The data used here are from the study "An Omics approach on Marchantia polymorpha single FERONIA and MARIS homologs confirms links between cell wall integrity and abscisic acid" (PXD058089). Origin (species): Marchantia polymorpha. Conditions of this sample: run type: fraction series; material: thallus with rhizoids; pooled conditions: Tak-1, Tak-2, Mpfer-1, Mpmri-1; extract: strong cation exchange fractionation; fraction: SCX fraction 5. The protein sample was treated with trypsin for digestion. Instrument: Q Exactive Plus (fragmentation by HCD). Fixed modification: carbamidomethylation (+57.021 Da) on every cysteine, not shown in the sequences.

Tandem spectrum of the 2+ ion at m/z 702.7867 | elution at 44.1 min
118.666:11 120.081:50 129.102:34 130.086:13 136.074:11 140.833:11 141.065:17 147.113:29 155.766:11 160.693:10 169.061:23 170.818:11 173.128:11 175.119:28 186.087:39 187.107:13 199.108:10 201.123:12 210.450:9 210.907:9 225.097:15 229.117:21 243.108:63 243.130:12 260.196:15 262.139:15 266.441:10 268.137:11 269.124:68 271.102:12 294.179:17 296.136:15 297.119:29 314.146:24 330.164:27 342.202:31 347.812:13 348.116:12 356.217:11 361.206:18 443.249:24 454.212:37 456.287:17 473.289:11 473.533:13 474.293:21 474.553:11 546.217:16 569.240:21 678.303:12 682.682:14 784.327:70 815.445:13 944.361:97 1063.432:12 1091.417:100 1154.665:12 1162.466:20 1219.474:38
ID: ANGAFCSQDCFK, probability 0.99
Modifications: only the fixed ones; Precursor error: -0.7 ppm; Intensity explained: 55%; Species: Marchantia polymorpha; Precursor neutral mass: 1403.559 Da; Residues the ladder does not order: A1-N2, S7-Q8
Assigned peaks: imm. F 120.081; y1-18 129.102; y1-17 130.086; y1 147.113; b2-17 169.061; b2 186.087; b3-18 225.097; b3 243.108; y2 294.179; b4-18 296.136; b4-17 297.119; b4 314.146; y3 454.212; y8(2+) 546.217; y4 569.240; y6 784.327; y7 944.361; y8 1091.417; y9 1162.466; y10 1219.474